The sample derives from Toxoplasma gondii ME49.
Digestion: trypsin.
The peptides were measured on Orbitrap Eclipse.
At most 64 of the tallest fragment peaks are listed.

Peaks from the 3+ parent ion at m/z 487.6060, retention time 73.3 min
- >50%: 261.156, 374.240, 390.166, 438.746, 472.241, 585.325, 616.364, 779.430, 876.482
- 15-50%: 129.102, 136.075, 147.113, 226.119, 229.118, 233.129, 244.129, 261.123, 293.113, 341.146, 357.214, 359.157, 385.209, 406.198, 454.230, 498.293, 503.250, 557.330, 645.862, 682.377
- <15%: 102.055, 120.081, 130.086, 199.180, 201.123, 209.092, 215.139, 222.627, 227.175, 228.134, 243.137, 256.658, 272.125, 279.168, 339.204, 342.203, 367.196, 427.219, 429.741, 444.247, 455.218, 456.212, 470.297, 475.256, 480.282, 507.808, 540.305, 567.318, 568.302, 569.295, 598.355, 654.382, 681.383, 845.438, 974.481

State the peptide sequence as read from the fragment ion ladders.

Precursor m/z 487.6060, charge 3+, neutral mass 1459.796 Da.

y ions, from the C-terminus, starting at water plus a proton (19.018):
y1 147.113: +128.095 = K
y2 261.156: +114.043 = N
y3 374.240: +113.084 = L/I
y5 616.364: +242.124 = a gap that could be E + L/I, or K + N
y6 779.430: +163.066 = Y
y7 876.482: +97.052 = P
Step from the last y ion to MH+: 584.32 = unidentified residues

The b series goes from the N-terminus, and its starting value is a proton (1.007):
b2 244.129: +243.122 = a gap that could be D + K, or R + S
b3 359.157: +115.028 = D
b4 472.241: +113.084 = L/I
b5 585.325: +113.084 = L/I
b6 682.377: +97.052 = P
b7 845.438: +163.061 = Y
b8 974.481: +129.043 = E

b 974.481 plus y 374.240 differs from the neutral mass plus two protons by 113.09 = L/I

So far the sequence reads (243.122 Da)DLLPYELLNK, with masses in place of the unread parts. Each L may be isoleucine.

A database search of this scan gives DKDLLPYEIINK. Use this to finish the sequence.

Gap 243.122 -> DK (243.122)
Its calculated mass is 1459.792 Da, and the precursor gives 1459.796.

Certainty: 99%
Matched peaks: 147.113 = y1 | 261.156 = y2 | 374.240 = y3 | 616.364 = y5 | 779.430 = y6 | 876.482 = y7 | 438.746 = y7++ | 244.129 = b2 | 359.157 = b3 | 472.241 = b4 | 585.325 = b5 | 682.377 = b6 | 845.438 = b7 | 974.481 = b8 | 129.102 = y1-H2O | 130.086 = y1-NH3 | 357.214 = y3-NH3 | 470.297 = y4-NH3 | 598.355 = y5-H2O | 429.741 = y7-H2O++ | 226.119 = b2-H2O | 341.146 = b3-H2O | 454.230 = b4-H2O | 455.218 = b4-NH3 | 567.318 = b5-H2O | 568.302 = b5-NH3 | 444.247 = a4 | 557.330 = a5 | 654.382 = a6 | 199.180 = LL-CO internal | 201.123 = DL-CO internal | 227.175 = LL internal | 228.134 = IN internal | 229.118 = DL internal | 233.129 = PY-CO internal | 261.123 = PY internal | 293.113 = YE internal | 342.203 = DLL internal | 390.166 = PYE internal | 406.198 = YEI internal | 503.250 = LPYE internal | 102.055 = immonium E | 136.075 = immonium Y